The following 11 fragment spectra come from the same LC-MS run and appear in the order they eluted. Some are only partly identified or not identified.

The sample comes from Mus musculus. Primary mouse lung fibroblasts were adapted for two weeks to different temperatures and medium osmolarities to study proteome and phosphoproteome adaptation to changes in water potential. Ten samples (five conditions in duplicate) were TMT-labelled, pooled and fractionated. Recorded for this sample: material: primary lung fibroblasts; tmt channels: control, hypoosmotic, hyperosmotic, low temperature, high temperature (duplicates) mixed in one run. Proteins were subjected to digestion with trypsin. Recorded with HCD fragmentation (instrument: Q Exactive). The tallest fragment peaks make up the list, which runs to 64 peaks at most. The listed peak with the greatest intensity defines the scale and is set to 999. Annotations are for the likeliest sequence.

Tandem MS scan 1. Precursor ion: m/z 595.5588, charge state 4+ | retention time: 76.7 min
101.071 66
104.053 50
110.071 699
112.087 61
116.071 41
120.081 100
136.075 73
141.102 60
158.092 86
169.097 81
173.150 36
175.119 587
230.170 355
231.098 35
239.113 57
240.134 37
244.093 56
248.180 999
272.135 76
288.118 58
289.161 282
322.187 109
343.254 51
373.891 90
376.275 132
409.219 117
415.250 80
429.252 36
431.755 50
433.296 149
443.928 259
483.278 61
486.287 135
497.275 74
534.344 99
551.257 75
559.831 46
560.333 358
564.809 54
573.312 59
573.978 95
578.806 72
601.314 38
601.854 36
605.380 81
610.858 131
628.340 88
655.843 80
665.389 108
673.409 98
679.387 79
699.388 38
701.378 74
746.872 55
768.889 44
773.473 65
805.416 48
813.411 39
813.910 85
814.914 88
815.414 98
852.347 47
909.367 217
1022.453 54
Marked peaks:
| m/z | ion |
|---|---|
| 376.275 | y1 |
| 433.296 | y2 |
| 534.344 | y3 |
| 605.380 | y4 |
| 773.473 | y6 |
| 415.250 | b2 |
| 486.287 | b3 |
| 701.378 | b5 |
| 101.071 | imm. Q |
| 104.053 | imm. M |
| 230.170 | intact tag |
Call: [+229.1629]-NAASQQ[+0.9840]DAVTEGAMPAATGK[+229.1629] isolated at M+2 (confidence 0.65); alternatively [+229.1629]-NAASQQDAVTEGAMPAATGK[+229.1629] isolated at M+3 (confidence 0.25)
The extra dalton could be deamidation or an isotope peak.
Precursor neutral mass: 2378.206 Da (M+2 peak)

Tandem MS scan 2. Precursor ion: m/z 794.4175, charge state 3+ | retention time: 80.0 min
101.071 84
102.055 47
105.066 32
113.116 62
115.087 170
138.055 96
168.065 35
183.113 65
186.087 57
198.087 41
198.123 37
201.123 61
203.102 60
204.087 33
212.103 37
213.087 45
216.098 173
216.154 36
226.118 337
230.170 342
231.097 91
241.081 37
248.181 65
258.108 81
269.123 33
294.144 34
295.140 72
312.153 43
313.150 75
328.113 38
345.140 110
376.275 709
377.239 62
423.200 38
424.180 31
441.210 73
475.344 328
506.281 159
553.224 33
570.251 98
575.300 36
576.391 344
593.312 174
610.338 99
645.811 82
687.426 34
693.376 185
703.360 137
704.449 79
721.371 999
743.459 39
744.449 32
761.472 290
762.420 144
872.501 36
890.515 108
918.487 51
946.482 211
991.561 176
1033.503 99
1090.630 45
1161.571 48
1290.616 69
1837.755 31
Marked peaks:
| m/z | ion |
|---|---|
| 376.275 | y1 |
| 475.344 | y2 |
| 576.391 | y3 |
| 704.449 | y4 |
| 761.472 | y5 |
| 890.515 | y6 |
| 991.561 | y7 |
| 1090.630 | y8 |
| 610.338 | y9++ |
| 377.239 | b1 |
| 506.281 | b2 |
| 593.312 | b3 |
| 721.371 | b4 |
| 946.482 | b6 |
| 1161.571 | b8 |
| 1290.616 | b9 |
| 687.426 | y4-NH3 |
| 743.459 | y5-H2O |
| 744.449 | y5-NH3 |
| 872.501 | y6-H2O |
| 575.300 | b3-H2O |
| 703.360 | b4-H2O |
| 693.376 | a4 |
| 918.487 | a6 |
| 183.113 | internal-VT-H2O |
| 186.087 | internal-GQ |
| 198.087 | internal-SQ-H2O |
| 198.123 | internal-QP-CO |
| 201.123 | internal-VT |
| 203.102 | internal-TE-CO |
| 213.087 | internal-TE-H2O |
| 216.098 | internal-SQ |
| 226.118 | internal-QP |
| 231.097 | internal-TE |
| 258.108 | internal-QE |
| 295.140 | internal-SQP-H2O |
| 313.150 | internal-SQP |
| 345.140 | internal-ESQ |
| 441.210 | internal-SQPQ |
| 570.251 | internal-PQSQE |
| 101.071 | imm. Q |
| 102.055 | imm. E |
| 230.170 | intact tag |
Call: [+229.1629]-FESQPQSQEVTEGQTVK[+229.1629] isolated at M+1 (confidence 0.99)
Molecular formula: C97[13C]8H168N24[15N]2O36; Matched intensity: 84%; Precursor neutral mass: 2380.231 Da (M+1 peak)

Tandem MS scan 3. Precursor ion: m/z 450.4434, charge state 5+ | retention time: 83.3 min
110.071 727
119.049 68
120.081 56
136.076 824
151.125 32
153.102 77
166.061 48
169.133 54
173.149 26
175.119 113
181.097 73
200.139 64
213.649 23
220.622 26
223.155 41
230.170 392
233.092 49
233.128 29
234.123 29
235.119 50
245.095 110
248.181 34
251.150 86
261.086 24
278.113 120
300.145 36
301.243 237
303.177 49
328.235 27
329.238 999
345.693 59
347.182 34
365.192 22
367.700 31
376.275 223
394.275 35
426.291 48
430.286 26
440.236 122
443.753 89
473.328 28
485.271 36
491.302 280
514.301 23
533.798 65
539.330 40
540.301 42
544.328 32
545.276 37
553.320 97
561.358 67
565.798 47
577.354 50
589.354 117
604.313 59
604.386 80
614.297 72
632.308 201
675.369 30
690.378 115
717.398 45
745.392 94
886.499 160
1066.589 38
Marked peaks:
| m/z | ion |
|---|---|
| 175.119 | y1 |
| 303.177 | y2 |
| 440.236 | y3 |
| 220.622 | y3++ |
| 553.320 | y4 |
| 690.378 | y5 |
| 345.693 | y5++ |
| 886.499 | y7 |
| 443.753 | y7++ |
| 565.798 | y9++ |
| 329.238 | b1 |
| 426.291 | b2 |
| 589.354 | b3 |
| 1066.589 | y9-CH4SO |
| 533.798 | y9-CH4SO++ |
| 301.243 | a1 |
| 561.358 | a3 |
| 223.155 | internal-IH-CO |
| 235.119 | internal-HP |
| 245.095 | internal-PM[+15.9949] |
| 251.150 | internal-IH |
| 278.113 | internal-YN |
| 365.192 | internal-NIH |
| 110.071 | imm. H |
| 136.076 | imm. Y |
| 230.170 | intact tag |
Call: [+229.1629]-VPYYNIHPM[+15.9949]PVHLHQR isolated at M+2 (confidence 0.85); alternatively [+229.1629]-VPYYNIHP[+15.9949]MPVHLHQR isolated at M+2 (confidence 0.10)
Localization is not certain.
Molecular formula: C101[13C]4H157N28[15N]O24S; Matched intensity: 68%; Precursor neutral mass: 2247.181 Da (M+2 peak)

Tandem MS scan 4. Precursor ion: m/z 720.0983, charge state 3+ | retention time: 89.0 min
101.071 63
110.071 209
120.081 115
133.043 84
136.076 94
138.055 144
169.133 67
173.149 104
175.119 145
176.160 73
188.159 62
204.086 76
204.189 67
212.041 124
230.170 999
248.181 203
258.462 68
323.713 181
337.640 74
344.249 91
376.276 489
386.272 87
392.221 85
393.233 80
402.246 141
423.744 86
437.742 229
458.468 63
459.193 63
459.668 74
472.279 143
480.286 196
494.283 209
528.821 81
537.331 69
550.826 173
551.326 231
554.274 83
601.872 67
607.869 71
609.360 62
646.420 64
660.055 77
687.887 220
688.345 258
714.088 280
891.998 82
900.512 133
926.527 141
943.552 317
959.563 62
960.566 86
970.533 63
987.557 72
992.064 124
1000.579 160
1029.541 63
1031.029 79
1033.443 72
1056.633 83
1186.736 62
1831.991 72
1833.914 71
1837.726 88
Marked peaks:
| m/z | ion |
|---|---|
| 376.276 | y1 |
| 646.420 | y3 |
| 323.713 | y3++ |
| 943.552 | y6 |
| 472.279 | y6++ |
| 1056.633 | y7 |
| 528.821 | y7++ |
| 386.272 | b1 |
| 437.742 | b6++ |
| 987.557 | b7 |
| 494.283 | b7++ |
| 550.826 | b8++ |
| 926.527 | y6-NH3 |
| 970.533 | b7-NH3 |
| 959.563 | a7 |
| 133.043 | imm. C(cam) |
| 230.170 | intact tag |
| 551.326 | b8++ M+1 |
| 960.566 | a7 M+1 |
Call: [+229.1629]-RAGVTC[+57.0215]IILPAENRK[+229.1629] isolated at M+2 (confidence 0.99)
Molecular formula: C88[13C]8H168N26[15N]2O25S; Matched intensity: 44%; Precursor neutral mass: 2157.273 Da (M+2 peak)

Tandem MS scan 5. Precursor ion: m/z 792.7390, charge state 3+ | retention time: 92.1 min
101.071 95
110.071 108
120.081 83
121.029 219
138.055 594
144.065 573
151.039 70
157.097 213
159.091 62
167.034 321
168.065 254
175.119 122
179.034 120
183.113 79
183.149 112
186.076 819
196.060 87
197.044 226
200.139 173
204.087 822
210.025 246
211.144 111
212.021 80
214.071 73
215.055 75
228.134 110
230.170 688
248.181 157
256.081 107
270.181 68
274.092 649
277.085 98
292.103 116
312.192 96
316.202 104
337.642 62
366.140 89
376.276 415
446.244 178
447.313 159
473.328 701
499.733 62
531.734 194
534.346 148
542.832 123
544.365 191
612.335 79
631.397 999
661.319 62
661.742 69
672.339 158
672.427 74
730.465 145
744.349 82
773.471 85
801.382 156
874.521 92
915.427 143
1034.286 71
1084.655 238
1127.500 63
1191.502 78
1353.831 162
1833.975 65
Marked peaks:
| m/z | ion |
|---|---|
| 376.276 | y1 |
| 447.313 | y2 |
| 534.346 | y3 |
| 631.397 | y4 |
| 316.202 | y4++ |
| 730.465 | y5 |
| 446.244 | b2 |
| 672.339 | b4 |
| 801.382 | b5 |
| 915.427 | b6 |
| 1191.502 | b8 |
| 1127.500 | b8-CH4SO |
| 101.071 | imm. Q |
| 230.170 | intact tag |
Call: [+229.1629]-DTPEENM[+15.9949]EVN[+0.9840]IQVPSAK[+229.1629] (confidence 0.75); alternatively [+229.1629]-DTPEENM[+15.9949]EVNIQVPSAK[+229.1629] isolated at M+1 (confidence 0.10); alternatively [+229.1629]-DTPEENM[+15.9949]EVNIQ[+0.9840]VPSAK[+229.1629] (confidence 0.05)
The extra dalton could be deamidation or an isotope peak.
Precursor neutral mass: 2375.195 Da

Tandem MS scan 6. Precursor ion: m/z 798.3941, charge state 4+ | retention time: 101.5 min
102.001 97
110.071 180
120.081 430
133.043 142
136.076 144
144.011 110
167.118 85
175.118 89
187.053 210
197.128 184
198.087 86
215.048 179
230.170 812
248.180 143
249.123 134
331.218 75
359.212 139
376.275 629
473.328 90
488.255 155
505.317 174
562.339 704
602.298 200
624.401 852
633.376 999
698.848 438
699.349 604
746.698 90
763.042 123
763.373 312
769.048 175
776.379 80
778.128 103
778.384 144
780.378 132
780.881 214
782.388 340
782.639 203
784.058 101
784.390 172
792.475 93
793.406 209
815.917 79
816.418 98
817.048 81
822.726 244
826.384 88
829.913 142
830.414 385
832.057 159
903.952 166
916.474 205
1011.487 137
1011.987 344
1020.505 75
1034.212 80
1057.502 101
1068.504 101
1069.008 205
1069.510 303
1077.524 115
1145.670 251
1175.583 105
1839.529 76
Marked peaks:
| m/z | ion |
|---|---|
| 376.275 | y1 |
| 505.317 | y2 |
| 562.339 | y3 |
| 633.376 | y4 |
| 793.406 | y5 |
| 359.212 | b1 |
| 488.255 | b2 |
| 602.298 | b3 |
| 699.349 | b4 |
| 698.848 | b10++ |
| 780.378 | b11++ |
| 829.913 | b12++ |
| 1011.487 | b15++ |
| 1068.504 | b16++ |
| 776.379 | y5-NH3 |
| 782.388 | b5-H2O |
| 331.218 | a1 |
| 249.123 | internal-FT |
| 120.081 | imm. F |
| 133.043 | imm. C(cam) |
| 136.076 | imm. Y |
| 230.170 | intact tag |
| 780.881 | b11++ M+1 |
| 830.414 | b12++ M+1 |
| 1011.987 | b15++ M+1 |
| 1069.008 | b16++ M+1 |
| 1069.510 | b16++ M+2 |
Call: [+229.1629]-EENPTVRPEDYVFTDNM[+15.9949]IC[+57.0215]AGEK[+229.1629] isolated at M+2 (confidence 0.85)
Molecular formula: C131[13C]8H216N32[15N]2O47S2; Matched intensity: 59%; Precursor neutral mass: 3189.547 Da (M+2 peak)

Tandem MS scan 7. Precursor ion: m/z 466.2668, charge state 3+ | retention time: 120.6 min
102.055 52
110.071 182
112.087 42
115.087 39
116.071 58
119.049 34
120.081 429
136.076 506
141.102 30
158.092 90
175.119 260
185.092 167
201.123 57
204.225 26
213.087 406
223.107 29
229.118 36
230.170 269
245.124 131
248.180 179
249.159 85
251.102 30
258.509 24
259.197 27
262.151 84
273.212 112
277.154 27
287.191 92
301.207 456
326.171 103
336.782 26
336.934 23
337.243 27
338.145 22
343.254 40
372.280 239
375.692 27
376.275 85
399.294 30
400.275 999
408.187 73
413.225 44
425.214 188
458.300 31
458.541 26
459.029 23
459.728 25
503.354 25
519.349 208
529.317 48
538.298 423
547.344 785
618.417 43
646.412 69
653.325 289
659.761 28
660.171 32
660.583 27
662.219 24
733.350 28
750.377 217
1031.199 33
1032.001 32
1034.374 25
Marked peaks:
| m/z | ion |
|---|---|
| 175.119 | y1 |
| 262.151 | y2 |
| 425.214 | y3 |
| 538.298 | y4 |
| 653.325 | y5 |
| 750.377 | y6 |
| 375.692 | y6++ |
| 301.207 | b1 |
| 400.275 | b2 |
| 547.344 | b3 |
| 646.412 | b4 |
| 158.092 | y1-NH3 |
| 245.124 | y2-NH3 |
| 408.187 | y3-NH3 |
| 733.350 | y6-NH3 |
| 273.212 | a1 |
| 372.280 | a2 |
| 519.349 | a3 |
| 618.417 | a4 |
| 185.092 | internal-PD-CO |
| 201.123 | internal-DI-CO |
| 213.087 | internal-PD |
| 223.107 | internal-YS-CO |
| 229.118 | internal-DI |
| 249.159 | internal-IY-CO |
| 251.102 | internal-YS |
| 277.154 | internal-IY |
| 326.171 | internal-PDI |
| 112.087 | imm. R-NH3 |
| 120.081 | imm. F |
| 136.076 | imm. Y |
| 230.170 | intact tag |
Call: [+229.1629]-AVFVPDIYSR isolated at M+1 (confidence 0.99)
Molecular formula: C63[13C]4H103N14[15N]O17; Matched intensity: 83%; Precursor neutral mass: 1395.779 Da (M+1 peak)

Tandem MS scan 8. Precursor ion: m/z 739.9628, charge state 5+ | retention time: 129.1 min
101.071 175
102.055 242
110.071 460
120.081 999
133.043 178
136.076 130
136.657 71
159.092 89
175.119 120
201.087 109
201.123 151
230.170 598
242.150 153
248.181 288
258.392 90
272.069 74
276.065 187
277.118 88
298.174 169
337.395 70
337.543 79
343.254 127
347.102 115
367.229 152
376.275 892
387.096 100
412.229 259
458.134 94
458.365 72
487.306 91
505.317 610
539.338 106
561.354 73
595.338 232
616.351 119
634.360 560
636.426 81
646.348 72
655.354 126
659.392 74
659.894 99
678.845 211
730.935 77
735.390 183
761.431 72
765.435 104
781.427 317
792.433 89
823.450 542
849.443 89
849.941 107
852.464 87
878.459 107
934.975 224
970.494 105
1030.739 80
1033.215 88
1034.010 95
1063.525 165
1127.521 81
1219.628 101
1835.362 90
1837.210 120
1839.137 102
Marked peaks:
| m/z | ion |
|---|---|
| 376.275 | y1 |
| 505.317 | y2 |
| 634.360 | y3 |
| 781.427 | y4 |
| 852.464 | y5 |
| 1127.521 | y7 |
| 367.229 | b1 |
| 595.338 | b3 |
| 298.174 | b3++ |
| 823.450 | b5 |
| 412.229 | b5++ |
| 1219.628 | b9 |
| 678.845 | b10++ |
| 735.390 | b11++ |
| 849.443 | b13++ |
| 934.975 | b15++ |
| 970.494 | b16++ |
| 1063.525 | b18++ |
| 487.306 | y2-H2O |
| 616.351 | y3-H2O |
| 201.087 | internal-AE |
| 242.150 | internal-LQ |
| 276.065 | internal-C[+57.0215]D |
| 277.118 | internal-FE |
| 347.102 | internal-C[+57.0215]DA |
| 101.071 | imm. Q |
| 102.055 | imm. E |
| 110.071 | imm. H |
| 120.081 | imm. F |
| 133.043 | imm. C(cam) |
| 230.170 | intact tag |
| 849.941 | b13++ M+1 |
Call: [+229.1629]-HIDIDPNNAHILDGNAADLQAEC[+57.0215]DAFEEK[+229.1629] isolated at M+2 (confidence 0.98)
Molecular formula: C152[13C]8H247N41[15N]2O55S; Matched intensity: 73%; Precursor neutral mass: 3694.778 Da (M+2 peak)

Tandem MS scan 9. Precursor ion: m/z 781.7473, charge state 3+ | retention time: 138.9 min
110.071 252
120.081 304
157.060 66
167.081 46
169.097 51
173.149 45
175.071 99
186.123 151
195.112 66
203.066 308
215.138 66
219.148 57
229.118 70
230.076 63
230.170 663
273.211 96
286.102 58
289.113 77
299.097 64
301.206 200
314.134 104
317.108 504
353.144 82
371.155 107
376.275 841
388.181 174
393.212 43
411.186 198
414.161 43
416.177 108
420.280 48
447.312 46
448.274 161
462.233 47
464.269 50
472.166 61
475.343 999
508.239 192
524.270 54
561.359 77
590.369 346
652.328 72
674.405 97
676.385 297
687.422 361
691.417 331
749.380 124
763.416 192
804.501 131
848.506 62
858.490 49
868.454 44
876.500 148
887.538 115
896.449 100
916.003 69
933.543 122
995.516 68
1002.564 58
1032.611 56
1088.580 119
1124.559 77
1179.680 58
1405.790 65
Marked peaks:
| m/z | ion |
|---|---|
| 376.275 | y1 |
| 475.343 | y2 |
| 590.369 | y3 |
| 691.417 | y4 |
| 804.501 | y5 |
| 933.543 | y6 |
| 1032.611 | y7 |
| 1179.680 | y8 |
| 916.003 | y14++ |
| 203.066 | b2 |
| 317.108 | b3 |
| 416.177 | b4 |
| 299.097 | b3-H2O |
| 175.071 | a2 |
| 289.113 | a3 |
| 388.181 | a4 |
| 195.112 | internal-PP |
| 215.138 | internal-LT |
| 229.118 | internal-DL |
| 230.076 | internal-DN |
| 314.134 | internal-PTD |
| 393.212 | internal-PPPT |
| 411.186 | internal-PPTD |
| 508.239 | internal-PPPTD |
| 524.270 | internal-PPTDL |
| 652.328 | internal-PPTDLQ |
| 120.081 | imm. F |
| 230.170 | intact tag |
Call: SDNVPPPTDLQFVELTDVK[+229.1629] (confidence 0.99)
Molecular formula: C102[13C]4H168N23[15N]O35; Precursor error: -0.3 ppm; Matched intensity: 62%; Precursor neutral mass: 2342.220 Da

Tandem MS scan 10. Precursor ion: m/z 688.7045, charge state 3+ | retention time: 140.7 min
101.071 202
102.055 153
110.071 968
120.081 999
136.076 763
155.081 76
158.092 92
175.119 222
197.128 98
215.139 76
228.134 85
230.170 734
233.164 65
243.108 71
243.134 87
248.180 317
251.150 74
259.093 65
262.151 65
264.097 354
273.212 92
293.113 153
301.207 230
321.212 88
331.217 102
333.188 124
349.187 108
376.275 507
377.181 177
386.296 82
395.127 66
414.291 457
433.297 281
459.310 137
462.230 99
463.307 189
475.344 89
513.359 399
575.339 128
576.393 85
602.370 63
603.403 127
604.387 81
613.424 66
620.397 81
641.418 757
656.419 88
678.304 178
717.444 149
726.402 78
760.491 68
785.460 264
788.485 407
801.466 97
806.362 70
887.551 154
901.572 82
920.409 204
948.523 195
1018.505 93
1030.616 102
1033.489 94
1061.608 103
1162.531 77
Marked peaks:
| m/z | ion |
|---|---|
| 175.119 | y1 |
| 262.151 | y2 |
| 333.188 | y3 |
| 462.230 | y4 |
| 678.304 | y6 |
| 806.362 | y7 |
| 920.409 | y8 |
| 1033.489 | y9 |
| 1162.531 | y10 |
| 301.207 | b1 |
| 414.291 | b2 |
| 513.359 | b3 |
| 641.418 | b4 |
| 788.485 | b5 |
| 901.572 | b6 |
| 1030.616 | b7 |
| 158.092 | y1-NH3 |
| 273.212 | a1 |
| 386.296 | a2 |
| 613.424 | a4 |
| 760.491 | a5 |
| 101.071 | imm. Q |
| 102.055 | imm. E |
| 120.081 | imm. F |
| 230.170 | intact tag |
Call: [+229.1629]-AIVQFLEINQSEEASR isolated at M+1 (confidence 0.99)
Molecular formula: C87[13C]4H148N23[15N]O30; Matched intensity: 47%; Precursor neutral mass: 2063.092 Da (M+1 peak)

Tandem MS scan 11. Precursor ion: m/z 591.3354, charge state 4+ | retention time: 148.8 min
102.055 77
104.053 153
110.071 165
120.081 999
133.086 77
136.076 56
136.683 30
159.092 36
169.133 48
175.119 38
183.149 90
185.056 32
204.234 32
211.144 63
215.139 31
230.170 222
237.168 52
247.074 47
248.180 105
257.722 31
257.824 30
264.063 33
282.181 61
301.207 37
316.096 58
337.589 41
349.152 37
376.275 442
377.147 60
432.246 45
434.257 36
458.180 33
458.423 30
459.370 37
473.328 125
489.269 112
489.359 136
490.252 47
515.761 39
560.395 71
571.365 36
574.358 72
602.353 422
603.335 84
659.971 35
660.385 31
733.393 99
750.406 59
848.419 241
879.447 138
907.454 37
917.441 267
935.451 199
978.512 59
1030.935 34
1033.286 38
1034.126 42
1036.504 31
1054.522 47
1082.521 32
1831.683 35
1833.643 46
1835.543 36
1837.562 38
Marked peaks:
| m/z | ion |
|---|---|
| 376.275 | y1 |
| 489.359 | y2 |
| 560.395 | y3 |
| 490.252 | b2 |
| 603.335 | b3 |
| 750.406 | b4 |
| 879.447 | b5 |
| 978.512 | b6 |
| 282.181 | internal-LAP |
| 489.269 | internal-IFEV |
| 102.055 | imm. E |
| 104.053 | imm. M |
| 120.081 | imm. F |
| 230.170 | intact tag |
Call: [+229.1629]-EMIFEVLAPLAENDAIK[+229.1629] isolated at M+1 (confidence 0.98)
Molecular formula: C102[13C]8H179N21[15N]2O31S; Matched intensity: 44%; Precursor neutral mass: 2361.312 Da (M+1 peak)